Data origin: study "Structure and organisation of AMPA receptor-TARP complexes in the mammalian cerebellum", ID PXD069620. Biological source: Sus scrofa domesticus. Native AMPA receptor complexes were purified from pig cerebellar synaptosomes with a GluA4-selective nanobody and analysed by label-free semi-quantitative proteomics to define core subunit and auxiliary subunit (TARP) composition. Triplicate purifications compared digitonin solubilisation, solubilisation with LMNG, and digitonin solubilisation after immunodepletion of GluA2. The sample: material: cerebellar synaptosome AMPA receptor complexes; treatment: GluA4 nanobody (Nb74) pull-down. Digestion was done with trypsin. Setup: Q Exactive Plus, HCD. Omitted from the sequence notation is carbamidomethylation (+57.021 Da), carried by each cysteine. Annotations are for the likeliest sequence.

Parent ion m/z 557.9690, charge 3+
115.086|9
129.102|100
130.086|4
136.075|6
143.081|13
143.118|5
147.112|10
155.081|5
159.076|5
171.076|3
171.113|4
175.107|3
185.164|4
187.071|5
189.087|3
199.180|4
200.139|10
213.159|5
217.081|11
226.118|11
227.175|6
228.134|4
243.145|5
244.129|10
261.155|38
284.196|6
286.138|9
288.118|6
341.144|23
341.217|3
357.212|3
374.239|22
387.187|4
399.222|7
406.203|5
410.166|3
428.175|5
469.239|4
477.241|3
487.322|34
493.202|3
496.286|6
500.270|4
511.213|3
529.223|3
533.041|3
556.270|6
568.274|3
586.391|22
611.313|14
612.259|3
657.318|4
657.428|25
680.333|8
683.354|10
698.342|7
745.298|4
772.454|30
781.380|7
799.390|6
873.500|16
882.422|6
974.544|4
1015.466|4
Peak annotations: 147.112 (y1+ +K) | 261.155 (y2+ +N) | 374.239 (y3+ +L) | 487.322 (y4+ +L) | 586.391 (y5+ +V) | 657.428 (y6+ +A) | 772.454 (y7+ +D) | 873.500 (y8+ +T) | 974.544 (y9+ +T) | 143.081 (b2+ +AA) | 496.286 (b6+) | 611.313 (b7+ +N[Deamidated]) | 698.342 (b8+ +S) | 799.390 (b9+ +T) | 1015.466 (b11+ +TD) | 129.102 (y1-H2O+) | 130.086 (y1-NH3+) | 243.145 (y2-H2O+) | 244.129 (y2-NH3+) | 357.212 (y3-NH3+) | 680.333 (b8-H2O+) | 781.380 (b9-H2O+) | 882.422 (b10-H2O+) | 115.086 (a2+) | 143.118 (int(AV-CO)) | 155.081 (int(PG)) | 159.076 (int(AN[Deamidated]-CO)) | 171.076 (int(ST-H2O)) | 171.113 (int(AV)) | 185.164 (int(VL-CO)) | 187.071 (int(AN[Deamidated])) | 189.087 (int(ST)) | 199.180 (int(LL-CO)) | 200.139 (int(AK)) | 213.159 (int(VL)) | 217.081 (int(TD)) | 226.118 (int(PGA)) | 227.175 (int(LL)) | 228.134 (int(LN)) | 284.196 (int(AVL)) | 286.138 (int(DAV)) | 288.118 (int(TDA)) | 341.144 (int(PGAN[Deamidated])) | 341.217 (int(LLN)) | 387.187 (int(TDAV)) | 399.222 (int(DAVL)) | 428.175 (int(PGAN[Deamidated]S)) | 529.223 (int(PGAN[Deamidated]ST))
Putative peptide: AAKPGAN[Deamidated]STTDAVLLNK
Reliability: firm
Modifications: deamidation on N7
Formula: C71H122N20O26
Calculated monoisotopic mass: 1670.8839 Da
Precursor mass error: +0.8 ppm
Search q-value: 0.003
Order not shown by the fragments: K3-A6